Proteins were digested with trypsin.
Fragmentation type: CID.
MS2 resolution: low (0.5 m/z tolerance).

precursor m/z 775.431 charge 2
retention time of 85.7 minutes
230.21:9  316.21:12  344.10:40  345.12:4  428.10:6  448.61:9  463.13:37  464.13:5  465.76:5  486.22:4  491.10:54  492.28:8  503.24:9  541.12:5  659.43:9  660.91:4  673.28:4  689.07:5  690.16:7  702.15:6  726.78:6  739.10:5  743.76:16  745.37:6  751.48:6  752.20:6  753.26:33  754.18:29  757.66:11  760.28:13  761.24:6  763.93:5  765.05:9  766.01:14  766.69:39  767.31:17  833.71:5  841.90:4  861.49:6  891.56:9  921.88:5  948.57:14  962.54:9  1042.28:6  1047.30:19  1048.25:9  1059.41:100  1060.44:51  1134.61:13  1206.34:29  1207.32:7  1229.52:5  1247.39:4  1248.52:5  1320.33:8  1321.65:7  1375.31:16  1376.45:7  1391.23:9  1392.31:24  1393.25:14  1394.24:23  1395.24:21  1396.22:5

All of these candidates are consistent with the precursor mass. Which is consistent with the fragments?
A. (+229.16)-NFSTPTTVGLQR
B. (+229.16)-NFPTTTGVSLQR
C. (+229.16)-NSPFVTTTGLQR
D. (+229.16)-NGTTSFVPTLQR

Choice B, (+229.16)-NFPTTTGVSLQR. Matched b and y ion counts: 8 for A, 16 for B, 5 for C and 7 for D.

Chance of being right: 99%
Assignments: a1 at 316.21 | b1 at 344.10 | a2 at 463.13 | y4-NH3 at 486.22 | b2 at 491.10 | b2+i at 492.28 | y4 at 503.24 | y6 at 659.43 | b4 at 689.07 | y7 at 760.28 | y7+i at 761.24 | precursor-H2O^2 at 766.69 | precursor-NH3^2 at 767.31 | y8 at 861.49 | b6 at 891.56 | b7 at 948.57 | y9 at 962.54 | y10-NH3 at 1042.28 | b8 at 1047.30 | b8+i at 1048.25 | y10 at 1059.41 | y10+i at 1060.44 | b9 at 1134.61 | y11 at 1206.34 | y11+i at 1207.32 | b10-H2O at 1229.52 | b10 at 1247.39